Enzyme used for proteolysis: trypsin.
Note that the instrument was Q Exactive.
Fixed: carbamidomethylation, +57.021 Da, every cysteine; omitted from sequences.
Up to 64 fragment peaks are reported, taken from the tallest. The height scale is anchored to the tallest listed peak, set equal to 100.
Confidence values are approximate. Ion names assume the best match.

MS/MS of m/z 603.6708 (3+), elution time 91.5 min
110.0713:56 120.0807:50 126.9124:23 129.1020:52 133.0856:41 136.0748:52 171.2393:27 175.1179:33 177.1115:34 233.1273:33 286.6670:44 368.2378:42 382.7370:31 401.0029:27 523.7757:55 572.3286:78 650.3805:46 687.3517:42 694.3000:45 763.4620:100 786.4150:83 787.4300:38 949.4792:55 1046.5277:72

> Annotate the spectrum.
110.07 H immonium, 120.08 F immonium, 136.07 Y immonium, 175.12 y(1), 286.67 y(4)²⁺, 523.78 y(8)²⁺, 572.33 y(4), 650.38 b(5), 687.35 y(5), 763.46 b(6), 786.42 y(6), 949.48 y(7), 1046.53 y(8)

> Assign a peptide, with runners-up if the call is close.
KRFFALPYVDHFLR (99%)